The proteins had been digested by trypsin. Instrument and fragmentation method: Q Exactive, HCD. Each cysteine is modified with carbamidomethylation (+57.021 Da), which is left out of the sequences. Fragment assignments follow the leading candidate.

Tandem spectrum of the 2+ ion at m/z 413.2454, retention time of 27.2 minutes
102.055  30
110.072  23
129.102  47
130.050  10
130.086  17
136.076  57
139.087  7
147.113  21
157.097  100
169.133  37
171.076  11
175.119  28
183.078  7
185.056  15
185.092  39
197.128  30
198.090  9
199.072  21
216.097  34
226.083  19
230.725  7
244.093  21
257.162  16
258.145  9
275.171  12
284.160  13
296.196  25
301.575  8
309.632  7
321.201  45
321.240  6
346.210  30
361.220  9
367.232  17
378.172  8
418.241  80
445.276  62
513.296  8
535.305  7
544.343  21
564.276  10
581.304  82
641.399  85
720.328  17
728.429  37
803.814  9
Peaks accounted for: y1 = 147.113 | y2 = 275.171 | y3 = 346.210 | y4 = 445.276 | y5 = 544.343 | y6 = 641.399 | y6(2+) = 321.201 | y7 = 728.429 | b2 = 185.092 | y1-18 = 129.102 | y1-17 = 130.086 | y2-18 = 257.162 | y2-17 = 258.145 | a2 = 157.097 | int. SPV = 284.160 | int. PVV = 296.196 | int. PVVA = 367.232
Candidates, best first:
1. PSPVVAQK (99%)
Monoisotopic mass: 824.4756 Da
Error: +0.8 ppm
Explained intensity: 49%
Bonds covered: 7 of 7
Observed mass: 824.476 Da